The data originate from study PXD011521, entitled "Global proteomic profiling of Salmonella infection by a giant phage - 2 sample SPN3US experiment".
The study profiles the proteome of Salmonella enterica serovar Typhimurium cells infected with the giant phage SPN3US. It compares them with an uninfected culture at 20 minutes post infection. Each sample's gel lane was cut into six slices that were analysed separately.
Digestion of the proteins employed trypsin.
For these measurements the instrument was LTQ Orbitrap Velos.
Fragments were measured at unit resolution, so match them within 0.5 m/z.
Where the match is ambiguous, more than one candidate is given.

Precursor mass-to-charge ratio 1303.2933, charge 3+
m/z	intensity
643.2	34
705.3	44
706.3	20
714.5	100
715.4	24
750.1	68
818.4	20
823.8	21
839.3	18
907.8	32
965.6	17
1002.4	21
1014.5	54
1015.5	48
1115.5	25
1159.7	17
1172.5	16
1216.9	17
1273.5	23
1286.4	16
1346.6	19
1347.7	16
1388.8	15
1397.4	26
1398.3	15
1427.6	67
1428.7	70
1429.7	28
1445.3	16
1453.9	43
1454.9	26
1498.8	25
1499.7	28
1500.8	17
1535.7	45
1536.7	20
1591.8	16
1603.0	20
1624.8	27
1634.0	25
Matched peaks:
705.3: y7
818.4: y8 +I
1014.5: y10 +PV
1172.5: y12 +GT
1427.6: y15 +PGT
714.5: y15^2
1498.8: y16 +A
750.1: y16^2
907.8: y19^2 +PAF
1453.9: y28^2
1535.7: y29^2 +Y
643.2: b6
839.3: b8 +PV
1002.4: b9 +Y
1591.8: b14
1115.5: y11 or b10
1273.5: y13 or y25^2
1346.6: y26^2 or b12-NH3
1397.4: y27^2 or b26^2
1624.8: y31-NH3^2 or y31-H2O^2
706.3: y7+i
1428.7: y15+i
1499.7: y16+i
Candidate sequences:
* [-17.0265]-QIVGDM[+15.9949]PVYLTFDIDC[+57.0215]LDPAFAPGTGTPVIGGLTSDR 0.90
Formula: C174H267N41O57S2 | Theoretical neutral mass: 3906.8696 Da | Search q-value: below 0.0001 | Precursor neutral mass: 3906.858 Da